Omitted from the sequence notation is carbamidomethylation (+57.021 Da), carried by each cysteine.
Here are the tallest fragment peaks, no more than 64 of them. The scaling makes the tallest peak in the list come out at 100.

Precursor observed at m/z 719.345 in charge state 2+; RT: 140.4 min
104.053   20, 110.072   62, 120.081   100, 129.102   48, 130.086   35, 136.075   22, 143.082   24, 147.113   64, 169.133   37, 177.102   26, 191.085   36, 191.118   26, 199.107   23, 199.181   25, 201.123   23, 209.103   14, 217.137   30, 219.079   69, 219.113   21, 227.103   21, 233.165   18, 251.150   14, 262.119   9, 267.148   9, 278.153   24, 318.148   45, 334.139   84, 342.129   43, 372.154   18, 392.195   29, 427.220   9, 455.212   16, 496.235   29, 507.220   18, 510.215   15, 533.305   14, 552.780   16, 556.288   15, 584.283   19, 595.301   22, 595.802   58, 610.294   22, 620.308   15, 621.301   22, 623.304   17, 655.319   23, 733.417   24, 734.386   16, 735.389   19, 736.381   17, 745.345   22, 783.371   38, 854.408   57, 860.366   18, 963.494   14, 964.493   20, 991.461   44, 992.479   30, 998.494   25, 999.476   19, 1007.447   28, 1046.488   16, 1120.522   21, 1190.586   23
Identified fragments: 104.053 (Imm-M) | 110.072 (Imm-H) | 120.081 (Imm-F) | 129.102 (y1-H2O) | 130.086 (y1-NH3) | 136.075 (Imm-Y) | 147.113 (y1) | 191.118 (a2) | 209.103 (internal HA) | 219.113 (b2) | 251.150 (internal LH) | 278.153 (y2) | 334.139 (b3) | 392.195 (y3) | 496.235 (y8²⁺) | 507.220 (y4) | 552.780 (y9²⁺) | 556.288 (a5) | 584.283 (b5) | 610.294 (y10²⁺) | 620.308 (y5) | 655.319 (b6) | 783.371 (y6) | 854.408 (y7) | 991.461 (y8) | 1046.488 (b9)
Rank 1: FADLHAYLDNMK (99%)
Molecular formula: C65H96N16O19S | Calculated monoisotopic mass: 1436.6758 Da | Matched intensity: 49% | Bond coverage: 10 of 11 | Source protein: Tyrosine--tRNA ligase, cytoplasmic (YARS1, P54577) | Position in protein: 73-84 | Precursor neutral mass: 1436.675 Da | Order not shown by the fragments: F1-A2

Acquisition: organism=Homo sapiens. Recorded for this sample: material: peripheral blood mononuclear cell nuclear extract; treatment: none (nuclear proteome); extract: nuclear extract, FASP digest; method: label-free, SAX fractionation; fraction: SAX pH 5. Fragmentation = HCD.